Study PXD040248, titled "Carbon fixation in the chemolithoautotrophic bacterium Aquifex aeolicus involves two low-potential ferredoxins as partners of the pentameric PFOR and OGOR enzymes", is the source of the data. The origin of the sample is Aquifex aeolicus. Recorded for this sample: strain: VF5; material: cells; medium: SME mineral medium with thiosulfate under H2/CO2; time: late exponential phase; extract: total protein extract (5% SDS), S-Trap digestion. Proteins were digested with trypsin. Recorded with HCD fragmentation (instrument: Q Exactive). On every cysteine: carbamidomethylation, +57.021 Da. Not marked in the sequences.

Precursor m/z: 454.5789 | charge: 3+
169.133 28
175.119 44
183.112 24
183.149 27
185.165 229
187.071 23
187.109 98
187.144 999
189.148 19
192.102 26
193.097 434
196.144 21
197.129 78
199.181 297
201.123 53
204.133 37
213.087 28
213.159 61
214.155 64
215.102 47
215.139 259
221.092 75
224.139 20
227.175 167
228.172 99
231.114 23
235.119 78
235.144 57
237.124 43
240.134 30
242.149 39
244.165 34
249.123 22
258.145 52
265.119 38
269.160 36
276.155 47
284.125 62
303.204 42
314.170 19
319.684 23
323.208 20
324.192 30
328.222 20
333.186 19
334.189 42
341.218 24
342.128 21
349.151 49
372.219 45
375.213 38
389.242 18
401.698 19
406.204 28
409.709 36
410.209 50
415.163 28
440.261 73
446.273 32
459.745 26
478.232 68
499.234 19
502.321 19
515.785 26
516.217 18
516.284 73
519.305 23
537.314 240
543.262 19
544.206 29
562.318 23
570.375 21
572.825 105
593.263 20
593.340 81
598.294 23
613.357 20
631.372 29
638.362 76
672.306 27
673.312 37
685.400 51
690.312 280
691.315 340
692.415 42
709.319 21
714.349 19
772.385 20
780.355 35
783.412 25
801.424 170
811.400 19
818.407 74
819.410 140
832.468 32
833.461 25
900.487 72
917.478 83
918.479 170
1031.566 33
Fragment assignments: y2-NH3 at 187.11; a2 at 193.10; y2 at 204.13; b2 at 221.09; y5++ at 269.16; y3 at 303.20; y6++ at 319.68; internal PHV at 334.19; internal QLV at 341.22; b3 at 349.15; y4 at 440.26; y5 at 537.31; y10-H2O++ at 562.32; y6 at 638.36; y7-H2O at 783.41; y7 at 801.42; y8 at 900.49
Suggested sequence: GYQLVYTPHVGK
Estimated probability: 99%
Formula: C64H96N16O17
Precursor error: +0.7 ppm
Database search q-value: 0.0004
Protein match: Threonine--tRNA ligase (thrS, O67583)
Residues: 290-301
Stretches of unproven order: G1-Y2, G11-K12
Likely co-fragmented peptide: TLIIVKPDAMEK, charge 3, m/z 453.26; its peaks: b2 at 215.14; y2 at 276.16; b3 at 328.22; y4 at 478.23; y5 at 593.26; y6 at 690.31; y7 at 818.41; y8 at 917.48